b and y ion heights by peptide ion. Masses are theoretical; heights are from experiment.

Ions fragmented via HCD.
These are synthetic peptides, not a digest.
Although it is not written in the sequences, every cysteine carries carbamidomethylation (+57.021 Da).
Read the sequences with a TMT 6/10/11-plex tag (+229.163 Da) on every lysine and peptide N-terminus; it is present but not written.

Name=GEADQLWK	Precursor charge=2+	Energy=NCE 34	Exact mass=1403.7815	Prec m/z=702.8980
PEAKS
287.192,100 = b1
376.276,580 = y1
416.234,290 = b2
487.271,120 = b3
562.355,520 = y2
602.298,1000 = b4
675.439,180 = y3
730.357,440 = b5
803.498,400 = y4
843.441,370 = b6
918.525,70 = y5
989.562,90 = y6
1029.520,130 = b7
1118.604,30 = y7

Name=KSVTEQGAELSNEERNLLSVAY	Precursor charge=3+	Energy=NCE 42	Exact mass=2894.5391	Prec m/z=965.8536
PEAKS
182.081,630 = y1
253.118,280 = y2
294.218,80 = b1++
337.734,290 = b2++
387.268,340 = b3++
437.792,320 = b4++
502.313,690 = b5++
566.342,650 = b6++
587.428,360 = b1
594.853,1000 = b7++
630.372,520 = b8++
674.460,200 = b2
694.893,590 = b9++
751.435,150 = b10++
773.529,130 = b3
794.951,60 = b11++
851.972,40 = b12++
874.576,110 = b4
916.494,30 = b13++
935.531,70 = y8
1003.619,150 = b5
1064.573,80 = y9
1116.087,50 = b16++
1131.677,70 = b6
1172.629,60 = b17++
1188.699,70 = b7
1193.616,40 = y10
1229.171,30 = b18++
1259.736,60 = b8
1388.779,70 = b9
1394.691,80 = y12
1507.775,40 = y13

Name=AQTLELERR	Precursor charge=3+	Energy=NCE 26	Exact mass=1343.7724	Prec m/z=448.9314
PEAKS
166.114,1000 = y2++
175.119,260 = y1
230.635,10 = y3++
287.177,490 = y4++
301.207,30 = b1
331.220,40 = y2
351.698,50 = y5++
408.240,30 = y6++
429.266,140 = b2
458.764,20 = y7++
460.263,60 = y3
522.793,40 = y8++
530.314,440 = b3
573.347,90 = y4
585.838,320 = b8++
643.398,150 = b4
702.389,80 = y5
772.440,280 = b5
885.524,40 = b6
1014.567,300 = b7

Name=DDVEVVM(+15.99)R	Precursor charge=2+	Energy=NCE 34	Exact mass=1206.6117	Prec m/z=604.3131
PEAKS
175.119,740 = y1
322.154,30 = y2
345.197,340 = b1
421.223,40 = y3
460.224,990 = b2
520.291,200 = y4
559.292,210 = b3
649.334,50 = y5
688.335,990 = b4
748.402,250 = y6
787.404,1000 = b5
863.429,100 = y7
886.472,680 = b6
1033.507,100 = b7

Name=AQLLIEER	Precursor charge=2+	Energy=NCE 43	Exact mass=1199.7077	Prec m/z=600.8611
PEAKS
175.119,720 = y1
301.207,390 = b1
304.162,460 = y2
429.266,1000 = b2
433.204,50 = y3
542.350,810 = b3
546.288,50 = y4
655.434,390 = b4
659.372,50 = y5
768.518,50 = b5
772.456,60 = y6
897.561,20 = b6
900.515,40 = y7

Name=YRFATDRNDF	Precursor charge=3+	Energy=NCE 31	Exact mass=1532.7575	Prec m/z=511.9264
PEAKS
166.086,231 = y1
275.171,385 = b2++
281.113,77 = y2
384.224,38 = b4++
393.234,115 = b1
434.748,77 = b5++
492.261,1000 = b6++
551.257,346 = y4
570.312,77 = b7++
571.273,38 = y9++
666.284,231 = y5
767.332,385 = y6
838.369,269 = y7
985.437,192 = y8

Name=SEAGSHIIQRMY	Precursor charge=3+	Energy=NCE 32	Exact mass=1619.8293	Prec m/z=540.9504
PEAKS
182.081,172 = y1
399.701,529 = b6++
446.245,103 = b2
456.243,126 = b7++
469.223,34 = y3
480.758,92 = y7++
512.785,34 = b8++
517.282,126 = b3
524.274,11 = y8++
552.785,23 = y9++
574.303,195 = b4
576.814,11 = b9++
588.303,46 = y10++
597.281,241 = y4
652.824,23 = y11++
654.865,23 = b10++
661.335,816 = b5
710.365,1000 = y5
720.385,23 = b11++
798.394,161 = b6
823.449,598 = y6
911.478,11 = b7
960.508,34 = y7

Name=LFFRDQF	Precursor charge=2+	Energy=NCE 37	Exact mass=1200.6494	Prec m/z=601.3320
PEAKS
166.086,160 = y1
343.254,420 = b1
397.250,200 = b4++
454.763,1000 = b5++
490.323,460 = b2
518.792,140 = b6++
565.273,70 = y4
637.391,330 = b3
712.341,150 = y5
859.410,300 = y6
908.519,80 = b5

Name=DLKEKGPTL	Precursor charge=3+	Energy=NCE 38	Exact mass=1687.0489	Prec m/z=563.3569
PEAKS
233.150,70 = y2
330.202,170 = y3
345.197,740 = b1
387.224,60 = y4
408.273,180 = b3++
458.281,180 = b2
472.794,470 = b4++
615.895,350 = y7++
651.423,180 = b5++
672.437,1000 = y8++
679.934,190 = b6++
744.482,350 = y5
873.524,170 = y6
944.582,80 = b4

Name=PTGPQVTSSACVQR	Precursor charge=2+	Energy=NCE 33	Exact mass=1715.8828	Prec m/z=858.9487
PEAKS
175.119,930 = y1
303.178,160 = y2
327.223,60 = b1
402.246,110 = y3
428.271,1000 = b2
485.292,910 = b3
562.277,90 = y4
582.345,30 = b4
616.806,20 = y11++
633.314,100 = y5
710.403,430 = b5
720.346,120 = y6
807.378,240 = y7
809.472,580 = b6
908.425,470 = y8
910.520,250 = b7
997.552,120 = b8
1007.494,170 = y9
1084.584,100 = b9
1135.552,50 = y10
1155.621,160 = b10
1232.605,420 = y11
1289.627,440 = y12
1315.651,180 = b11
1390.674,190 = y13
1414.720,120 = b12
1542.778,140 = b13

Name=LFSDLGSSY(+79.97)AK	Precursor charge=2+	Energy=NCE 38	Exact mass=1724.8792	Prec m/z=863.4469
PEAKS
343.254,750 = b1
376.276,460 = y1
447.313,240 = y2
490.323,360 = b2
577.355,150 = b3
690.343,100 = y3
692.382,1000 = b4
777.375,130 = y4
805.466,240 = b5
862.487,140 = b6
864.407,120 = y5
921.428,200 = y6
949.519,80 = b7
1034.512,240 = y7
1036.551,60 = b8
1149.539,60 = y8
1236.571,90 = y9
1279.581,20 = b9
1350.618,30 = b10
1383.640,80 = y10

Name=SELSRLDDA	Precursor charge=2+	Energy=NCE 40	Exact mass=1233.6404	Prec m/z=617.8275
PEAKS
205.082,150 = y2
317.202,160 = b1
320.109,40 = y3
401.735,500 = b5++
433.193,20 = y4
446.245,550 = b2
458.277,100 = b6++
515.790,1000 = b7++
559.329,510 = b3
573.304,750 = b8++
589.294,30 = y5
646.361,240 = b4
676.326,40 = y6
789.410,110 = y7
802.462,80 = b5
918.453,50 = y8